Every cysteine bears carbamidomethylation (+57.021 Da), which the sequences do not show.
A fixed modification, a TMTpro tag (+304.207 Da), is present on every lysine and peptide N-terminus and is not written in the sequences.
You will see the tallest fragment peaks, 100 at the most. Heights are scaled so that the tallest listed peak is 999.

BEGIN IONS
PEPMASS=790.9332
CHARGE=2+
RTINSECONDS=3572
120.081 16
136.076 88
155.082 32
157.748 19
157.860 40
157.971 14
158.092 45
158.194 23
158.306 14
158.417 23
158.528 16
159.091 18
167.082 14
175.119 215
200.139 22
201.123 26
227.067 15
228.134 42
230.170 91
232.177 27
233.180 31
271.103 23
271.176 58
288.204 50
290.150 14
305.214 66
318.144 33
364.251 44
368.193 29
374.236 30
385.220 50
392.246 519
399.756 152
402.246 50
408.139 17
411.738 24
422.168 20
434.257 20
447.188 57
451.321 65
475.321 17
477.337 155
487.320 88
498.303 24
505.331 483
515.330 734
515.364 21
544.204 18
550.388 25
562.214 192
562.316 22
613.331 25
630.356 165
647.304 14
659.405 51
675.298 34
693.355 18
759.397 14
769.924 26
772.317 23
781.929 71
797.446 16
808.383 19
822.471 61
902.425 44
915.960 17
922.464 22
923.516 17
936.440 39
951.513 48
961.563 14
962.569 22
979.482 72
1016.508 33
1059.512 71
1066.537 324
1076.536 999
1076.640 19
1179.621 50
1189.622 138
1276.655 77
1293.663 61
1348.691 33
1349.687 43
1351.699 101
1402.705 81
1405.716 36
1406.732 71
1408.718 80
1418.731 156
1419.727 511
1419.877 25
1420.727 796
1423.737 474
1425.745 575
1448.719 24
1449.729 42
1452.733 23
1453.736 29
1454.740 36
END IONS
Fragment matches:
* 175.119 = y1 +R
* 288.204 = y2 +L
* 402.246 = y3 +N
* 515.330 = y4 +I
* 630.356 = y5 +D
* 759.397 = y6 +E
* 922.464 = y7 +Y
* 979.482 = y8 +G
* 1076.536 = y9 +P
* 1189.622 = y10 +I
* 392.246 = b1 +S
* 505.331 = b2 +I
* 659.405 = b4 +PG
* 822.471 = b5 +Y
* 951.513 = b6 +E
* 1066.537 = b7 +D
* 1179.621 = b8 +I
* 1293.663 = b9 +N
* 158.092 = y1-NH3
* 271.176 = y2-NH3
* 385.220 = y3-NH3
* 498.303 = y4-NH3
* 613.331 = y5-NH3
* 1059.512 = y9-NH3
* 487.320 = b2-H2O
* 364.251 = a1
* 477.337 = a2
* 923.516 = a6
* 781.929 = prec-H2O++
* 155.082 = internal-PG
* 200.139 = internal-IN-CO
* 228.134 = internal-IN
* 318.144 = internal-PGY
* 408.139 = internal-YED
* 447.188 = internal-PGYE
* 562.214 = internal-PGYED
* 675.298 = internal-PGYEDI
* 136.076 = imm Y
* 305.214 = tag ion
Shortlist: {"SIPGYEDINLR": "99%"}
Chemical formula: C64[13C]7H114N16[15N]2O22; Error: -0.8 ppm; Backbone bonds with an ion: 10 of 10; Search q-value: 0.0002; Protein: Biotin--protein ligase (Hlcs, Q920N2); Protein's organism: Mus musculus; Observed mass: 1579.852 Da; Order not shown by the fragments: none

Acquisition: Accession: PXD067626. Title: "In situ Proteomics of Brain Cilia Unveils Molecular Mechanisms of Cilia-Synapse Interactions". Species of origin: Mus musculus. Sample conditions: extract: streptavidin-enriched biotinylated proteins; fraction: fraction 5. The proteins had been digested by trypsin. Ion dissociation was performed by HCD.